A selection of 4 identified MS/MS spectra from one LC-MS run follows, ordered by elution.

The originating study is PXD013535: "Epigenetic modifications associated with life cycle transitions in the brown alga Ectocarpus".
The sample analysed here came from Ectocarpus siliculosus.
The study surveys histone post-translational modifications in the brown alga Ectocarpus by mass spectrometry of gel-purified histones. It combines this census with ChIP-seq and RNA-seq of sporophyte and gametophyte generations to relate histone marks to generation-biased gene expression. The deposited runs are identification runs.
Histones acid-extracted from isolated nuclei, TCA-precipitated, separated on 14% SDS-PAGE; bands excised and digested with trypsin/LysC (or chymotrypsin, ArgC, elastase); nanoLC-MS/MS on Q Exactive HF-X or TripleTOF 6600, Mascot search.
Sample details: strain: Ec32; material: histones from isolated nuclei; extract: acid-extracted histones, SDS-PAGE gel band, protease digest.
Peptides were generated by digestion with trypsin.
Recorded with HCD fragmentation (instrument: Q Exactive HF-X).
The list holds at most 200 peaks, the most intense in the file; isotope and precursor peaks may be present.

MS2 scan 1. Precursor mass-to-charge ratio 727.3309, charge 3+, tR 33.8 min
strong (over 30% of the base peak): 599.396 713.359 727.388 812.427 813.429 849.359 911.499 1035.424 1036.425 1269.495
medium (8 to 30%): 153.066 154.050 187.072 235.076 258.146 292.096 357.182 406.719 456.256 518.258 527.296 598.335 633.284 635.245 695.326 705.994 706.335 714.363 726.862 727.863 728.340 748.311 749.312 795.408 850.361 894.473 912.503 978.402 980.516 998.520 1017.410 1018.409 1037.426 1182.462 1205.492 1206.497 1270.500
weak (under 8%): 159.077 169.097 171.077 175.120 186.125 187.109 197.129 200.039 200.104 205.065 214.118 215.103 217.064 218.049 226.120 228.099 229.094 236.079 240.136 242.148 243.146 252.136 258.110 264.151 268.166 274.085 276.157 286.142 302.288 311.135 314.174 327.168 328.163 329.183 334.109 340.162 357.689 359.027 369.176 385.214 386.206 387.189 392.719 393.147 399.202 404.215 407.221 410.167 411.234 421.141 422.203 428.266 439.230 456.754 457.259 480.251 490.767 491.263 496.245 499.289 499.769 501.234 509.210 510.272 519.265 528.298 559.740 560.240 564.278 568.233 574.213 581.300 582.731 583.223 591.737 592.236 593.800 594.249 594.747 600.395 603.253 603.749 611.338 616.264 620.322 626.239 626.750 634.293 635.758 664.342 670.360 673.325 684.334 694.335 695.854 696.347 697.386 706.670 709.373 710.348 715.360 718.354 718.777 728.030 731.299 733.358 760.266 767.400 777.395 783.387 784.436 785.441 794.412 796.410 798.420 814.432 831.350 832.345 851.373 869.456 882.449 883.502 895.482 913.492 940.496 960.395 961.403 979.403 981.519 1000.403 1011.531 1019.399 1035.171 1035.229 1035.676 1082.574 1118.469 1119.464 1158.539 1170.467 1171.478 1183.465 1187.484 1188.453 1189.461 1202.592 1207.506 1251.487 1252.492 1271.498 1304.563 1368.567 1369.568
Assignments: 276.157 -> y2 +EK, 404.215 -> y3 +Q, 518.258 -> y4 +N, 633.284 -> y5 +D, 748.311 -> y6 +D, 849.359 -> y7 +T, 978.402 -> y8 +E, 1035.424 -> y9 +G, 1182.462 -> y10 +M(ox), 591.737 -> y10++, 1269.495 -> y11 +S, 635.245 -> y11++, 1368.567 -> y12 +V, 243.146 -> b2 +KN, 357.182 -> b3 +N, 456.256 -> b4 +V, 527.296 -> b5 +A, 264.151 -> b5++, 598.335 -> b6 +A, 713.359 -> b7 +D, 812.427 -> b8 +V, 406.719 -> b8++, 911.499 -> b9 +V, 998.520 -> b10 +S, 499.769 -> b10++, 1202.592 -> b12 +M(ox)G, 258.146 -> y2-H2O, 386.206 -> y3-H2O, 387.189 -> y3-NH3, 501.234 -> y4-NH3, 616.264 -> y5-NH3, 831.350 -> y7-H2O, 960.395 -> y8-H2O, 1017.410 -> y9-H2O, 509.210 -> y9-H2O++, 1118.469 -> y10-CH4SO, 582.731 -> y10-H2O++, 583.223 -> y10-NH3++, 1205.492 -> y11-CH4SO, 1251.487 -> y11-H2O, 603.253 -> y11-CH4SO++, 626.239 -> y11-H2O++, 1304.563 -> y12-CH4SO, 226.120 -> b2-NH3, 340.162 -> b3-NH3, 439.230 -> b4-NH3, 510.272 -> b5-NH3, 581.300 -> b6-NH3, 794.412 -> b8-H2O, 795.408 -> b8-NH3, 894.473 -> b9-NH3, 980.516 -> b10-H2O, 490.767 -> b10-H2O++, 564.278 -> b11-H2O++, 428.266 -> a4, 784.436 -> a8, 883.502 -> a9, 159.077 -> internal-AD-CO, 169.097 -> internal-VS-H2O, 186.125 -> internal-NV-CO, 187.072 -> internal-AD, 187.109 -> internal-VS, 205.065 -> internal-M(ox)G, 214.118 -> internal-NV, 215.103 -> internal-DV, 217.064 -> internal-SM(ox)-H2O, 229.094 -> internal-NN, 235.076 -> internal-SM(ox), 242.148 -> internal-VAA, 258.110 -> internal-QE, 274.085 -> internal-SM(ox)G-H2O, 286.142 -> internal-ADV, 292.096 -> internal-SM(ox)G, 314.174 -> internal-DVV, 328.163 -> internal-NNV, 334.109 -> internal-M(ox)GE, 399.202 -> internal-NNVA, 421.141 -> internal-SM(ox)GE, 236.079 -> internal-SM(ox) isotope, 407.221 -> b8++ isotope, 457.259 -> b4 isotope, 519.265 -> y4 isotope, 528.298 -> b5 isotope, 592.236 -> y10++ isotope, 603.749 -> y11-CH4SO++ isotope, 714.363 -> b7 isotope, 715.360 -> b7 2nd isotope, 749.312 -> y6 isotope, 785.441 -> a8 isotope, 796.410 -> b8-NH3 isotope, 813.429 -> b8 isotope, 814.432 -> b8 2nd isotope, 850.361 -> y7 isotope, 895.482 -> b9-NH3 isotope, 912.503 -> b9 isotope, 961.403 -> y8-H2O isotope, 979.403 -> y8 isotope, 981.519 -> b10-H2O isotope, 1018.409 -> y9-H2O isotope, 1036.425 -> y9 isotope, 1037.426 -> y9 2nd isotope, 1119.464 -> y10-CH4SO isotope, 1183.465 -> y10 isotope, 1206.497 -> y11-CH4SO isotope, 1207.506 -> y11-CH4SO 2nd isotope, 1252.492 -> y11-H2O isotope, 1270.500 -> y11 isotope, 1271.498 -> y11 2nd isotope, 1369.568 -> y12 isotope
Putative peptide: KNNVAADVVSM(ox)GETDDNQEK (0.99)
Chemical formula: C86H142N26O38S
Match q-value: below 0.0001
Protein: VWFA domain-containing protein (Esi_0128_0055, D8LDZ0)
Species: Ectocarpus siliculosus

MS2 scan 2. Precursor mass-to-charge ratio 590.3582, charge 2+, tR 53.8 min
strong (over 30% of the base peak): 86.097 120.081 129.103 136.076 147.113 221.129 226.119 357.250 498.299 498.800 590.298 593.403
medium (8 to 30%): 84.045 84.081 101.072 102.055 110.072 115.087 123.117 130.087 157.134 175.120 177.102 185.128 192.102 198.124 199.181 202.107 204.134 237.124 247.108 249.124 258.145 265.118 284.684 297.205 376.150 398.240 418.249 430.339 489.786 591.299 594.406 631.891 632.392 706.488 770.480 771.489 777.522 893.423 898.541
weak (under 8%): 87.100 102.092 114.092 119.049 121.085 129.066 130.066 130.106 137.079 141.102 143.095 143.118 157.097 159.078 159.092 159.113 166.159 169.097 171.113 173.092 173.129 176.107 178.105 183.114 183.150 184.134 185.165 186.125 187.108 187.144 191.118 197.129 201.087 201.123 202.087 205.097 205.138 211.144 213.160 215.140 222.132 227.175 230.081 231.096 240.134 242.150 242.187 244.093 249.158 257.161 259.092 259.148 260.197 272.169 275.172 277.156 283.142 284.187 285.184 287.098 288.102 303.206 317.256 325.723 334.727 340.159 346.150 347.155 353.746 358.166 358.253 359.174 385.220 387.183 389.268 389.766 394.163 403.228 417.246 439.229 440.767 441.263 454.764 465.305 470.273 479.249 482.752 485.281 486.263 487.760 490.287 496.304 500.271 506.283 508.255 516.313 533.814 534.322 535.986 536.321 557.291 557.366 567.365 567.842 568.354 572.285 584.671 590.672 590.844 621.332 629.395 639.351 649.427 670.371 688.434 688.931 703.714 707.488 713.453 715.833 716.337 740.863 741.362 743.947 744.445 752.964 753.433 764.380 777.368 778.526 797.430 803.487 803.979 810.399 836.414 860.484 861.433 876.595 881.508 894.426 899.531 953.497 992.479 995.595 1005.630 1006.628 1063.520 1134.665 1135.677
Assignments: 147.113 -> y1 +K, 260.197 -> y2 +L, 357.250 -> y3 +P, 557.366 -> y5 +SI, 713.453 -> y7 +GV, 770.480 -> y8 +G, 898.541 -> y9 +Q, 995.595 -> y10 +P, 498.299 -> y10++, 533.814 -> y11++ +A, 185.128 -> b2 +IA, 129.103 -> y1-H2O, 130.087 -> y1-NH3, 242.187 -> y2-H2O, 881.508 -> y9-NH3, 440.767 -> y9-H2O++, 441.263 -> y9-NH3++, 489.786 -> y10-NH3++, 157.134 -> a2, 283.142 -> internal-PQG, 340.159 -> internal-PQGG, 439.229 -> internal-PQGGV, 84.045 -> Q-NH3 immonium, 84.081 -> K-NH3 immonium, 86.097 -> L/I immonium, 101.072 -> Q immonium, 87.100 -> L/I immonium isotope, 130.106 -> y1-H2O isotope, 358.253 -> y3 isotope, 490.287 -> y10-NH3++ isotope, 498.800 -> y10++ isotope, 771.489 -> y8 isotope
Putative peptide: IAPQGGVSIPLK (0.99)
Chemical formula: C54H94N14O15
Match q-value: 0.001
Protein: DUF4139 domain-containing protein (Esi_0069_0070, D8LRN7)
Species: Ectocarpus siliculosus

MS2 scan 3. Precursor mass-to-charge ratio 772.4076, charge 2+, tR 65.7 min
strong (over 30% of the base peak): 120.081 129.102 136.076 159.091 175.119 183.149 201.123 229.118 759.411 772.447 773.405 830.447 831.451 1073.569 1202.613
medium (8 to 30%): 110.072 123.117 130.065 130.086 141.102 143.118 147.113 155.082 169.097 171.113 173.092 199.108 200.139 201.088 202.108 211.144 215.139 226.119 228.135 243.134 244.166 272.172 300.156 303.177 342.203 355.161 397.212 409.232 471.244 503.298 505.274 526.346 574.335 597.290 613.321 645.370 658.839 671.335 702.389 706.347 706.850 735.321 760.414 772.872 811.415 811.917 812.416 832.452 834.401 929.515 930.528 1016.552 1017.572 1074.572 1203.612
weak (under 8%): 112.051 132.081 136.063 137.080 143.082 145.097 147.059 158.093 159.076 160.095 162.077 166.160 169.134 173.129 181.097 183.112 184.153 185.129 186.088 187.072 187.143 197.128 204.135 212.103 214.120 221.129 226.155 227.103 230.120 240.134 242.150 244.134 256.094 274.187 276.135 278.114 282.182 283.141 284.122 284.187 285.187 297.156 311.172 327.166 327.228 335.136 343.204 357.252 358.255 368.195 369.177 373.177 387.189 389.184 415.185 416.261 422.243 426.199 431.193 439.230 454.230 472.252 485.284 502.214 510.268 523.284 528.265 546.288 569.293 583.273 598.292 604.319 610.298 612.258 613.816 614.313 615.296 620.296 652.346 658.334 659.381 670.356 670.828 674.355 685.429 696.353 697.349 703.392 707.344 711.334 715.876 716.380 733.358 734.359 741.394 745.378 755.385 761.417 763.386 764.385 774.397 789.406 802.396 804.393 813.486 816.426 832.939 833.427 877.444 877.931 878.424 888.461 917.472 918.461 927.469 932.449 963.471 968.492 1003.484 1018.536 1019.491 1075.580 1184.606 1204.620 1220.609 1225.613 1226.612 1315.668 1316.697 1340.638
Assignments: 175.119 -> y1 +R, 303.177 -> y3 +GA, 416.261 -> y4 +L, 503.298 -> y5 +S, 574.335 -> y6 +A, 645.370 -> y7 +A, 702.389 -> y8 +G, 759.411 -> y9 +G, 830.447 -> y10 +A, 929.515 -> y11 +V, 1016.552 -> y12 +S, 1073.569 -> y13 +G, 1202.613 -> y14 +E, 229.118 -> b2 +DL, 342.203 -> b3 +I, 471.244 -> b4 +E, 528.265 -> b5 +G, 615.296 -> b6 +S, 158.093 -> y1-NH3, 485.284 -> y5-H2O, 741.394 -> y9-H2O, 1184.606 -> y14-H2O, 597.290 -> b6-H2O, 696.353 -> b7-H2O, 201.123 -> a2, 186.088 -> internal-AGG, 228.135 -> internal-VAG, 242.150 -> internal-LGA, 300.156 -> internal-IEG, 387.189 -> internal-IEGS, 230.120 -> b2 isotope, 343.204 -> b3 isotope, 598.292 -> b6-H2O isotope, 703.392 -> y8 isotope, 760.414 -> y9 isotope, 761.417 -> y9 2nd isotope, 831.451 -> y10 isotope, 832.452 -> y10 2nd isotope, 1074.572 -> y13 isotope, 1075.580 -> y13 2nd isotope, 1203.612 -> y14 isotope, 1204.620 -> y14 2nd isotope
Putative peptide: DLIEGSVAGGAASLGAR (0.99)
Chemical formula: C64H110N20O24
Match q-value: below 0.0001
Protein: asparagine--tRNA ligase (ASNRS, D7FLN1)
Species: Ectocarpus siliculosus

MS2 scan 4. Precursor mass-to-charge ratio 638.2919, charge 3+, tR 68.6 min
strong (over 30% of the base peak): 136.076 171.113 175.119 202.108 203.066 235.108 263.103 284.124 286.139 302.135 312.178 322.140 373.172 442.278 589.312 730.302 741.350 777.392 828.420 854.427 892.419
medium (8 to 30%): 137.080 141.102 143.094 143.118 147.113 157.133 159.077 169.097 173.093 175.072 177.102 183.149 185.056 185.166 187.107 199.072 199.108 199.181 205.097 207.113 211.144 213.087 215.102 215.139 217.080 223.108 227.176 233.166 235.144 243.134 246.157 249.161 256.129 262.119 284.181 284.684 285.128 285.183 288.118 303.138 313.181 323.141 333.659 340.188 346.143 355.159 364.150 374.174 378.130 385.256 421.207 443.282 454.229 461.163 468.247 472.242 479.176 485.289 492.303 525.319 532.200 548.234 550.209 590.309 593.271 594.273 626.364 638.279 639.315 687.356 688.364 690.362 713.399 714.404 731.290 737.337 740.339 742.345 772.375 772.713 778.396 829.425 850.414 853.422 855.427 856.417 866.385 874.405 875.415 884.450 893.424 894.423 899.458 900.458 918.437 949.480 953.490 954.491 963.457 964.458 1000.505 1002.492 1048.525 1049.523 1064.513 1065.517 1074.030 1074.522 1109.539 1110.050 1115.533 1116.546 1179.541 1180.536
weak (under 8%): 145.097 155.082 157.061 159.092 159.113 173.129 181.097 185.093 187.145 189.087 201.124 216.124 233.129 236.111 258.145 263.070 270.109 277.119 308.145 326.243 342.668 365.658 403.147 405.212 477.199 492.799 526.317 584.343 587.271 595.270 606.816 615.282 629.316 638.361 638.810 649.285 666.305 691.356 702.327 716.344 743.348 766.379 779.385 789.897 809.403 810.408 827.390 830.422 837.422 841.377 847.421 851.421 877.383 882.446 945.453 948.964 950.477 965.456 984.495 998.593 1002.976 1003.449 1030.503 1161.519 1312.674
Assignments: 175.119 -> y1 +R, 385.256 -> y3 +PL, 442.278 -> y4 +G, 589.312 -> y5 +M(ox), 690.362 -> y6 +T, 777.392 -> y7 +S, 892.419 -> y8 +D, 963.457 -> y9 +A, 1064.513 -> y10 +T, 1179.541 -> y11 +D, 203.066 -> b2 +DS, 302.135 -> b3 +V, 373.172 -> b4 +A, 472.242 -> b5 +V, 587.271 -> b6 +D, 525.319 -> y5-CH4SO, 626.364 -> y6-CH4SO, 713.399 -> y7-CH4SO, 828.420 -> y8-CH4SO, 874.405 -> y8-H2O, 899.458 -> y9-CH4SO, 945.453 -> y9-H2O, 1000.505 -> y10-CH4SO, 1115.533 -> y11-CH4SO, 1161.519 -> y11-H2O, 185.056 -> b2-H2O, 284.124 -> b3-H2O, 355.159 -> b4-H2O, 454.229 -> b5-H2O, 175.072 -> a2, 258.145 -> internal-SVA, 270.109 -> internal-DTA-H2O, 286.139 -> internal-AVD, 288.118 -> internal-DTA, 346.143 -> internal-FDT-H2O, 364.150 -> internal-FDT, 378.130 -> internal-DFD, 403.147 -> internal-DTAD, 477.199 -> internal-VDFD, 479.176 -> internal-DFDT, 285.128 -> b3-H2O isotope, 303.138 -> b3 isotope, 374.174 -> b4 isotope, 443.282 -> y4 isotope, 526.317 -> y5-CH4SO isotope, 714.404 -> y7-CH4SO isotope, 778.396 -> y7 isotope, 829.425 -> y8-CH4SO isotope, 830.422 -> y8-CH4SO 2nd isotope, 875.415 -> y8-H2O isotope, 893.424 -> y8 isotope, 894.423 -> y8 2nd isotope, 900.458 -> y9-CH4SO isotope, 964.458 -> y9 isotope, 965.456 -> y9 2nd isotope, 1065.517 -> y10 isotope, 1116.546 -> y11-CH4SO isotope, 1180.536 -> y11 isotope
Putative peptide: DSVAVDFDTADSTM(ox)GPLR (0.99)
Chemical formula: C79H125N21O32S
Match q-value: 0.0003
Protein: Adhesin domain-containing protein (Esi_0024_0144, D8LJ91)
Species: Ectocarpus siliculosus